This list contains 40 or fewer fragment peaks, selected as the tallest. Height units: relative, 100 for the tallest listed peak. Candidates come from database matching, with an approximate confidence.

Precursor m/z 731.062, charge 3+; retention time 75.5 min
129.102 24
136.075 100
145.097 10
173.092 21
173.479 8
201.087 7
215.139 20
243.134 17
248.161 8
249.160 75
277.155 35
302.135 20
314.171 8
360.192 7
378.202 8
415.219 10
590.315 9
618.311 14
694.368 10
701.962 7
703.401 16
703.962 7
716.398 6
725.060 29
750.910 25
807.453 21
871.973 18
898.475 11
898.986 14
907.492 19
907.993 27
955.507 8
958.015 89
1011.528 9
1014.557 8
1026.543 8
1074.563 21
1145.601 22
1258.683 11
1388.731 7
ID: YLTAEILELAGNAARDNKKT
Confidence: very high, 99%
Modified residues: none; Calculated monoisotopic mass: 2190.1644 Da; Backbone bonds with an ion: 11 of 19; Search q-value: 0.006; Observed mass: 2190.164 Da; Residues whose order the peaks leave open: G11-K18, K19-T20
Fragment matches:
129.102 24 unknown
136.075 100 imm. Y
145.097 10 TA-CO internal
173.092 21 TA internal
173.479 8 unknown
201.087 7 AE internal
215.139 20 LT internal
243.134 17 EI internal
248.161 8 y2
249.160 75 a2
277.155 35 b2
302.135 20 TAE internal
314.171 8 AEI internal
360.192 7 b3-H2O
378.202 8 b3
415.219 10 LTAE internal
590.315 9 unknown
618.311 14 unknown
694.368 10 y13(2+)
701.962 7 unknown
703.401 16 unknown
703.962 7 unknown
716.398 6 unknown
725.060 29 p-H2O(3+)
750.910 25 y14(2+)
807.453 21 y15(2+)
871.973 18 y16(2+)
898.475 11 unknown
898.986 14 y17-NH3(2+)
907.492 19 y17(2+)
907.993 27 y17(2+) iso1
955.507 8 unknown
958.015 89 y18(2+)
1011.528 9 unknown
1014.557 8 y19(2+)
1026.543 8 unknown
1074.563 21 y10
1145.601 22 y11
1258.683 11 y12
1388.731 7 unknown

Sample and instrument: The material is from Homo sapiens. Sample conditions: run type: fraction series; strain: SK-N-MC expressing HLA-A*02:01; material: cells; health: Ewing sarcoma; treatment: interferon gamma; dose: 100 IU/mL; time: 24 h; extract: HLA class I peptides (bb7.2 immunoprecipitation); fraction: 7. A protease was not used on the sample before the peptides were measured. Tandem mass spectra were obtained on Orbitrap Fusion by means of HCD fragmentation.